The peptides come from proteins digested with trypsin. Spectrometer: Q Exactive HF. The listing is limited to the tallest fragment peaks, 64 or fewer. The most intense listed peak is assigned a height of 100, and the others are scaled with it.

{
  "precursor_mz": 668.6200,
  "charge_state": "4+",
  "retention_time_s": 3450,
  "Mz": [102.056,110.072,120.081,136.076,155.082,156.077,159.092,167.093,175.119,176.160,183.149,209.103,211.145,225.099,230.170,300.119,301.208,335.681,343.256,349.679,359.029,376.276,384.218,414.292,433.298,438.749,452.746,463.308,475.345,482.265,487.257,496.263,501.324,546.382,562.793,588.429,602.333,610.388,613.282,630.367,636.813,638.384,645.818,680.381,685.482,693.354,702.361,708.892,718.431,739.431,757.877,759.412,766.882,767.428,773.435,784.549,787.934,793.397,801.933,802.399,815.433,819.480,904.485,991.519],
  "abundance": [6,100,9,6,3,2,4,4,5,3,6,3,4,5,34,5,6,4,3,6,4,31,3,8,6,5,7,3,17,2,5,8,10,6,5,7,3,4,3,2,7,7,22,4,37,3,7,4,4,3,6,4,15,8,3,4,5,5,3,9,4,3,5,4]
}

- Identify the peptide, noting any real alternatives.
  [TMT6plex]-AISHEHSPSDLEAHFVPLVK[TMT6plex]
P(correct): 0.99

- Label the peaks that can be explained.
  imm E at 102.056, imm H at 110.072, imm F at 120.081, internal PL-CO at 183.149, internal AH at 209.103, internal PL at 211.145, internal SH at 225.099, cleaved tag at 230.170, internal PSD at 300.119, b1 at 301.208, y1 at 376.276, b5^2 at 384.218, b2 at 414.292, b6^2 at 452.746, y2 at 475.345, b7-H2O^2 at 487.257, b7^2 at 496.263, b3 at 501.324, y3 at 588.429, a4 at 610.388, internal PSDLEA at 613.282, b10-H2O^2 at 636.813, b4 at 638.384, b10^2 at 645.818, y4 at 685.482, b11-H2O^2 at 693.354, b11^2 at 702.361, a5 at 739.431, b12-H2O^2 at 757.877, b12^2 at 766.882, b5 at 767.428, y5 at 784.549, b13-H2O^2 at 793.397, b13^2 at 802.399, b6 at 904.485, b7 at 991.519

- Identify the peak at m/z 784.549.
  At m/z 784.549 the ion is y5, which denotes the last 5 residues (VPLVK), charge 1+.